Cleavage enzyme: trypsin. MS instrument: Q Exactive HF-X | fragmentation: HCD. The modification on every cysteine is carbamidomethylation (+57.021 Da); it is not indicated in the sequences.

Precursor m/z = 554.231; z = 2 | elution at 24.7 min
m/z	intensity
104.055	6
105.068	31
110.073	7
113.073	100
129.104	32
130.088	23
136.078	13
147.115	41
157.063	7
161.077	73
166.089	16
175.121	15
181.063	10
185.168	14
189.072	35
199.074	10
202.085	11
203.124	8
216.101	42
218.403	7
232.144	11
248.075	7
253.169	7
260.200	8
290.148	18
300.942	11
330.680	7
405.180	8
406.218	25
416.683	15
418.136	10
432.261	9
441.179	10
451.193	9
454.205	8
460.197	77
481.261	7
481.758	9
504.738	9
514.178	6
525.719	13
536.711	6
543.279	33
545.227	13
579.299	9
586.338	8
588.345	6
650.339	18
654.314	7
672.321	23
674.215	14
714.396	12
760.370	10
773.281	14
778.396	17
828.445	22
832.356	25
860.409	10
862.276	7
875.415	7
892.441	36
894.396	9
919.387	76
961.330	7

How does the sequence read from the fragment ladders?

The precursor ion (m/z 554.231, charge 2+) has a neutral mass of 1106.447 Da.

y-ion ladder, read starting at the C-terminus, from H2O plus a proton (19.018):
y1 147.115: +128.097 = K
y3 406.218: +259.103 = possibly C(+57.02) + V, or M + Q (order not shown)
y4 543.279: +137.061 = H
y5 672.321: +129.042 = E
y6 832.356: +160.035 = C(+57.02)
y7 919.387: +87.031 = S
From the last y ion to the whole peptide (MH+): 188.07 = possibly G + M, or S + T (order not shown)

b-ion series, N-terminus onward, starting at 1.007 (a proton):
b2 189.072: +188.065 = possibly G + M, or S + T (order not shown)
b? 862.276: +673.204 = residues left unassigned
Remainder from the last b ion to MH+ minus water: 227.17 = possibly K + V (order not shown)

The complement of y 406.218 lies 160.03 from b 862.276: C(+57.02)
The complement of y 147.115 lies 99.07 from b 862.276: V

Result: {188.065}SCEHCVK, incomplete where a mass is shown.

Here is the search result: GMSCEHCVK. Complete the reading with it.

Gap 188.065 -> GM (188.062)
Total: 1106.431 Da calculated, 1106.447 Da from the precursor.

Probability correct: 0.99
Labelled peaks: 104.06 (imm(M)); 110.07 (imm(H)); 129.10 (y1-H2O); 130.09 (y1-NH3); 147.12 (y1); 161.08 (a2); 189.07 (b2); 248.08 (int SC); 406.22 (y3); 416.68 (y6(2+)); 451.19 (y7-H2O(2+)); 460.20 (y7(2+)); 514.18 (int SCEH); 525.72 (y8(2+)); 543.28 (y4); 545.23 (parent-H2O(2+)); 654.31 (y5-H2O); 672.32 (y5); 832.36 (y6); 862.28 (b7); 919.39 (y7)